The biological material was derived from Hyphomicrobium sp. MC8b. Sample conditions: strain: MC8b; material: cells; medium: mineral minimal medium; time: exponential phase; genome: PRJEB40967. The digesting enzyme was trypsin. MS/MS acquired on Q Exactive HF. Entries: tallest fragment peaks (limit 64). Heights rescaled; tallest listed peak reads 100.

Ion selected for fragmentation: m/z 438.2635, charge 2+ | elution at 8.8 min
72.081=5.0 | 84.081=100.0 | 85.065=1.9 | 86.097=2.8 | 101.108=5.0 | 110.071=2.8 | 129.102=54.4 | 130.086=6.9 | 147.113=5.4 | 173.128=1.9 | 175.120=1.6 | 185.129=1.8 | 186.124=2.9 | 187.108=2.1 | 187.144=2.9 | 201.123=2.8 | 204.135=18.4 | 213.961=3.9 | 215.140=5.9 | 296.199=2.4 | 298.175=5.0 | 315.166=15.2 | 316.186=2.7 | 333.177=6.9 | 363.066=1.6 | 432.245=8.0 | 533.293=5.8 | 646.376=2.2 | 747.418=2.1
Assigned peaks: 147.11 = y1 +K, 204.14 = y2 +G, 333.18 = y3 +E, 432.25 = y4 +V, 533.29 = y5 +T, 646.38 = y6 +L, 747.42 = y7 +T, 129.10 = y1-H2O, 130.09 = y1-NH3, 186.12 = y2-H2O, 187.11 = y2-NH3, 315.17 = y3-H2O, 101.11 = a1, 298.18 = TLT-H2O internal, 316.19 = TLT internal, 72.08 = immonium V, 84.08 = immonium K-NH3, 86.10 = immonium L/I
Putative peptide: KTLTVEGK
Estimated confidence: 0.99
Modifications: none
Chemical formula: C38H70N10O13
Calculated mass: 874.5124 Da
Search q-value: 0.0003
Protein match: Aconitate hydratase (SAMN04488557_3272, A0A1I7NSK1)
Location: 16-23
Precursor neutral mass: 874.512 Da
Order taken from the database: none